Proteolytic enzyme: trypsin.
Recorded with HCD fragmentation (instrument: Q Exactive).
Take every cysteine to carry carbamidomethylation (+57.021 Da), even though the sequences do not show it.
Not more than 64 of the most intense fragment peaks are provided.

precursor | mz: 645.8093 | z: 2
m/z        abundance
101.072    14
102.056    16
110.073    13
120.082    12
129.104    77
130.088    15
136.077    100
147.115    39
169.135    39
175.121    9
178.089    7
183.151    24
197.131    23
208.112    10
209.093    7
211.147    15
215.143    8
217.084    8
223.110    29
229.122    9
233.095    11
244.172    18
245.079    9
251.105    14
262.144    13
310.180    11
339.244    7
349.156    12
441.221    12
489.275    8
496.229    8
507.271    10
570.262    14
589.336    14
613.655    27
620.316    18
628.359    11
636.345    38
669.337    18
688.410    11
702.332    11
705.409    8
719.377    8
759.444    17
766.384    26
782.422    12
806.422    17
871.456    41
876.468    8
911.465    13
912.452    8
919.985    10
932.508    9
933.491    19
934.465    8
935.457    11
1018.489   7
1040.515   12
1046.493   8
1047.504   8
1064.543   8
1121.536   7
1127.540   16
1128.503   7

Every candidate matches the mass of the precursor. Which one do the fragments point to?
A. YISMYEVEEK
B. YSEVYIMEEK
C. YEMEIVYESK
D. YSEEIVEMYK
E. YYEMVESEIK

YSEEIVEMYK, option D. In terms of matched b and y ions, the counts are 2 for A, 5 for B, 2 for C, 10 for D and 2 for E.

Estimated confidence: very strong, 99%
Explained peaks: 102.056 -> imm(E), 129.104 -> y1-H2O, 130.088 -> y1-NH3, 136.077 -> imm(Y), 147.115 -> y1, 223.110 -> a2, 233.095 -> b2-H2O, 251.105 -> b2, 310.180 -> y2, 441.221 -> y3, 570.262 -> y4, 669.337 -> y5, 782.422 -> y6, 911.465 -> y7, 1040.515 -> y8, 1127.540 -> y9